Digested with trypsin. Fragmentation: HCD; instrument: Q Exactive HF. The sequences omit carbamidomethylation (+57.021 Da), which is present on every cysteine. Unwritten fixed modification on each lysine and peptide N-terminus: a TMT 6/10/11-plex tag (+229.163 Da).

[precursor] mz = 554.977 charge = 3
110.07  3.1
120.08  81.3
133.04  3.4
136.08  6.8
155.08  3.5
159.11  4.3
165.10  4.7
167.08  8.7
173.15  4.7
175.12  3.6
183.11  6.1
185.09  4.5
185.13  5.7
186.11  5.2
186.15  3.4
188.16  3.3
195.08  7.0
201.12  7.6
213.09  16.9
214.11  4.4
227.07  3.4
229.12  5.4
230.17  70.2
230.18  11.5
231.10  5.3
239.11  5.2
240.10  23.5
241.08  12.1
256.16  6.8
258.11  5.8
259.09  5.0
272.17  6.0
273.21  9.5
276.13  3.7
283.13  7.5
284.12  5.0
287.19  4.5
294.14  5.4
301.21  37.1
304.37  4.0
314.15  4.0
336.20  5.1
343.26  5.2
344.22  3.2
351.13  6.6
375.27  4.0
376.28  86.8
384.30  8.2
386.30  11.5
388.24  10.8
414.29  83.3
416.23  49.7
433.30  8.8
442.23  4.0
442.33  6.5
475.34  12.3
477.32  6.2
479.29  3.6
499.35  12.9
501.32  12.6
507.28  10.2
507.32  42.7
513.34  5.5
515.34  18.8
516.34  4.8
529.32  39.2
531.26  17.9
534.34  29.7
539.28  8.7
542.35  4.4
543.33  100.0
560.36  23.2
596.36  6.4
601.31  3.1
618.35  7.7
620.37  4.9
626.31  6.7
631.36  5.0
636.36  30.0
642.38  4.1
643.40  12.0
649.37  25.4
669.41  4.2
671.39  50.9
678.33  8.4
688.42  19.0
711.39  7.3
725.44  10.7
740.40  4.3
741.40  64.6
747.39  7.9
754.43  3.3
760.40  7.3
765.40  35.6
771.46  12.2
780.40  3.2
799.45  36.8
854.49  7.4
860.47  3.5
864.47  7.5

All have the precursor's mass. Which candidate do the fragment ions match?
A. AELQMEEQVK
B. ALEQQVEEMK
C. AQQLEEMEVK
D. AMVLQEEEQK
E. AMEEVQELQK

It is B, ALEQQVEEMK. Totals of matched b and y ions: 5 for A, 10 for B, 5 for C, 2 for D and 2 for E.

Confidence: confident
Fragment annotation: tag ion = 230.17; a1 = 273.21; b1 = 301.21; y1 = 376.28; a2 = 386.30; b2 = 414.29; y2 = 507.32; a3 = 515.34; b3 = 543.33; y3-H2O = 618.35; y3 = 636.36; a4 = 643.40; b4 = 671.39; y4-H2O = 747.39; y4 = 765.40; a5 = 771.46; b5 = 799.45; y5 = 864.47
Apparently also in the isolation window: GELPDFQDGTK, 3+, precursor 555.64. Ions: b2 = 416.23; y2 = 477.32; b3 = 529.32; y3 = 534.34; y4 = 649.37; b5 = 741.40